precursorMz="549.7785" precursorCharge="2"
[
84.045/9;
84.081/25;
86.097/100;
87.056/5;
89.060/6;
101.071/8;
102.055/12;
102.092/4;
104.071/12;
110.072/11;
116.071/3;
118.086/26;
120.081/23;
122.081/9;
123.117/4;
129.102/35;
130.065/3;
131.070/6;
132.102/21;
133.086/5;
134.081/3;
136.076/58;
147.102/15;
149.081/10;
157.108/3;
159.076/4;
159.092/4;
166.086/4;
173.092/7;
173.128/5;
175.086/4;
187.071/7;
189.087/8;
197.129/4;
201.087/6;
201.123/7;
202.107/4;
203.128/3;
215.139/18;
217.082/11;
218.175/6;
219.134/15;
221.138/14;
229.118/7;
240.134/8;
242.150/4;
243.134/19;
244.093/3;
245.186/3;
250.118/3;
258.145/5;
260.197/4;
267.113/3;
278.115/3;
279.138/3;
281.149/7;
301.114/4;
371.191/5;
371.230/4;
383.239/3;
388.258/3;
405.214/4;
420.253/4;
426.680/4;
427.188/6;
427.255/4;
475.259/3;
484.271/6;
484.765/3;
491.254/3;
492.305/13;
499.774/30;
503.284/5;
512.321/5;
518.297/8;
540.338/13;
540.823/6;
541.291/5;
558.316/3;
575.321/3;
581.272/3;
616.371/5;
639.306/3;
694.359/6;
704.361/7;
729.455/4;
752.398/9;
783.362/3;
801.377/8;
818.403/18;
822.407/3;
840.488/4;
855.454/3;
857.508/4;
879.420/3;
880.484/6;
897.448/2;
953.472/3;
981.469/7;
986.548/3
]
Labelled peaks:
y1 118.09
y2 281.15
b2 258.15
b3 405.21
b4 518.30
b5 575.32
b6 704.36
b7 818.40
b8 981.47
b2-H2O 240.13
b7-NH3 801.38
a8 953.47
internal GEN 301.11
E-H2O immonium 84.05
K-NH3 immonium 84.08
L/I immonium 86.10
N immonium 87.06
E immonium 102.06
F immonium 120.08
Y immonium 136.08
ID: KEFLGENYV
Estimated confidence: confident
Elemental formula: C51H75N11O16
Intensity explained: 39%
Cleavages seen: 7 of 8
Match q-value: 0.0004
Species: Homo sapiens

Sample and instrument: The sample is from Homo sapiens. Experimental condition: strain: HMy2.C1R transfected with HLA-B*40:02; material: B lymphoblastoid cells; extract: HLA class I-bound peptides (W6/32 immunoaffinity, acid elution). Protease digestion: not performed. For these measurements the instrument was Q Exactive and fragmentation was done by HCD.